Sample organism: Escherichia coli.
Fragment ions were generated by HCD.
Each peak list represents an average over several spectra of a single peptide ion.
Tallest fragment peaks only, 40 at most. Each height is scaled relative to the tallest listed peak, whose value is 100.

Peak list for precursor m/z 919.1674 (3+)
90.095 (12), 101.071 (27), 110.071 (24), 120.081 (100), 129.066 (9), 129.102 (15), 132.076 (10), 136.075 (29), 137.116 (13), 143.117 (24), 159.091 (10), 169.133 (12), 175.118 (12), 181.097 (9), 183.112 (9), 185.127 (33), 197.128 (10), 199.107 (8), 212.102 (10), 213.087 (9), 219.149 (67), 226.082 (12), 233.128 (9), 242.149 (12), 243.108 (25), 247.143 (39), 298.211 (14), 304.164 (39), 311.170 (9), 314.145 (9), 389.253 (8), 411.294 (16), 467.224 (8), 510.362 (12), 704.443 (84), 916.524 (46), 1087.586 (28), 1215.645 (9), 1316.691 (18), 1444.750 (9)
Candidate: FVGINQAGQVALLQTQGNPDGHVILR(+10)
Certainty: probable
Modified residues: a heavy SILAC label on R26
Chemical formula: C115[13C]6H197N33[15N]4O36
Calculated mass: 2754.4805 Da
Share of listed intensity explained: 74%
Protein's organism: Escherichia coli
Marked peaks: 185.127 -> y1, 298.211 -> y2, 411.294 -> y3, 510.362 -> y4, 704.443 -> y6, 916.524 -> y8, 1087.586 -> y10, 1215.645 -> y11, 1316.691 -> y12, 1444.750 -> y13, 247.143 -> b2, 304.164 -> b3, 219.149 -> a2, 129.066 -> int AG, 212.102 -> int NP, 213.087 -> int PD, 242.149 -> int LQ, 243.108 -> int NQ, 314.145 -> int NQA, 101.071 -> immonium Q, 110.071 -> immonium H, 120.081 -> immonium F